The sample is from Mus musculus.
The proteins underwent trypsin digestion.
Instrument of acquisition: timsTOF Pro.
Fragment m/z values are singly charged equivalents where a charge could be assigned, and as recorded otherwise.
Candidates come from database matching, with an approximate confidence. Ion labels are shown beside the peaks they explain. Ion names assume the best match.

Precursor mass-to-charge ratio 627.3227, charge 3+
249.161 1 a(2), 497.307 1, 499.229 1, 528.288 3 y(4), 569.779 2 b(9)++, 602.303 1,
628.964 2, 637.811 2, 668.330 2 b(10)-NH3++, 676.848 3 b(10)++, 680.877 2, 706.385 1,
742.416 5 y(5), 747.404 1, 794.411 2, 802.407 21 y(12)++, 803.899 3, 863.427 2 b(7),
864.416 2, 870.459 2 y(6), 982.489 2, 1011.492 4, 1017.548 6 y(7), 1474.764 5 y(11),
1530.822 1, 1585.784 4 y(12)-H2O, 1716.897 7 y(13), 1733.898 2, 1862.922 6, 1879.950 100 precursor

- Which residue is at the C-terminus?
  The residue is lysine (K).

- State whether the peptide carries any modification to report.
  Yes (hydroxyisobutyrylation on K10).

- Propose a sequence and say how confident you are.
  YIEDKDVFQK[hydroxyisobutyryl]FYAK (0.90)

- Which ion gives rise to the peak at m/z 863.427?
  Ion b(7) is the peak at m/z 863.427: the first 7 residues (YIEDKDV), charge 1+.

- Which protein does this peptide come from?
  Cullin-1 (Cul1, Q9WTX6), residues 455 to 468.